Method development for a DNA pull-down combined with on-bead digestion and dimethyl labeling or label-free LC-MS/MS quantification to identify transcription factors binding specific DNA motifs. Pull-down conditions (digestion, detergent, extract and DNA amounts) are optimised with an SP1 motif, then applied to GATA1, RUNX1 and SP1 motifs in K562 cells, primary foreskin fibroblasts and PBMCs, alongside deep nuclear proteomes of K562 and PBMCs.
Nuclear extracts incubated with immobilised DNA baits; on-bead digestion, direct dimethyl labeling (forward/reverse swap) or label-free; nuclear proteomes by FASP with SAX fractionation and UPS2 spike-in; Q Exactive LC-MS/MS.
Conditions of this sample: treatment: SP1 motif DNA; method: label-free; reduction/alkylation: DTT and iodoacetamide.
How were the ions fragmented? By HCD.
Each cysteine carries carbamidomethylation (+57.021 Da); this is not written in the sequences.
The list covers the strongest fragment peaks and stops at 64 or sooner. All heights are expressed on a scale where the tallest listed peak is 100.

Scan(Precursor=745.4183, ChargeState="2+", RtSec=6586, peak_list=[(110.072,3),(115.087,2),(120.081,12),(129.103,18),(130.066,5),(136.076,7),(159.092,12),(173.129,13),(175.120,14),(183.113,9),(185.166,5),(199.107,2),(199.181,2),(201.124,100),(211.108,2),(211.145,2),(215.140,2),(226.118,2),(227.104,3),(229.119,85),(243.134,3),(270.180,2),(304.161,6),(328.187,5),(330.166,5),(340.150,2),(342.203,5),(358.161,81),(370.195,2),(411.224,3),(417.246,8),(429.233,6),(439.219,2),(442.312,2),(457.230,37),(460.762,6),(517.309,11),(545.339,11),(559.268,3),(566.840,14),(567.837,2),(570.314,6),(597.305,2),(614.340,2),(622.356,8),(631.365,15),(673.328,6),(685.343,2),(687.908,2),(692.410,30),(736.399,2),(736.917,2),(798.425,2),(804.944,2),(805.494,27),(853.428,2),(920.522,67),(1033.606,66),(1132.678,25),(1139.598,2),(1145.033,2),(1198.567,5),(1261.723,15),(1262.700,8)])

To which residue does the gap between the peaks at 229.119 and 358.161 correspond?
For a gap of 129.042, the match is glutamate (E), with residue mass 129.043.

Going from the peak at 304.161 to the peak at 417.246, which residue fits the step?
The residue matching the gap of 113.085 is leucine or isoleucine (L/I), residue mass 113.084.

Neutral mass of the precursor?
By the relation M = (m/z − 1.00728) × 2, M is 1488.822 Da.

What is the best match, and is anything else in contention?
DLEVIDIFKIER
Match confidence: 0.99
Lower-ranked matches: none in contention

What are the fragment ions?
120.08 -> immonium F, 175.12 -> y1, 201.12 -> a2, 211.11 -> b2-H2O, 215.14 -> internal LE-CO, 229.12 -> b2, 243.13 -> internal LE, 304.16 -> y2, 328.19 -> internal VID, 330.17 -> a3, 340.15 -> b3-H2O, 342.20 -> internal LEV, 358.16 -> b3, 417.25 -> y3, 429.23 -> a4, 439.22 -> b4-H2O, 457.23 -> b4, 460.76 -> y7 2+, 517.31 -> y8 2+, 545.34 -> y4, 566.84 -> y9 2+, 570.31 -> b5, 622.36 -> y10-H2O 2+, 631.37 -> y10 2+, 685.34 -> b6, 687.91 -> y11 2+, 692.41 -> y5, 798.43 -> b7, 805.49 -> y6, 920.52 -> y7, 1033.61 -> y8, 1132.68 -> y9, 1261.72 -> y10

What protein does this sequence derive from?
Poly [ADP-ribose] polymerase 1 (PARP1, P09874), residues 830 to 841.

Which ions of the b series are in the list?
b2, b3, b4, b5, b6 and b7.

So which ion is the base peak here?
The signal at m/z 201.124 corresponds to a2, namely the first 2 residues (DL), charge 1+, minus CO.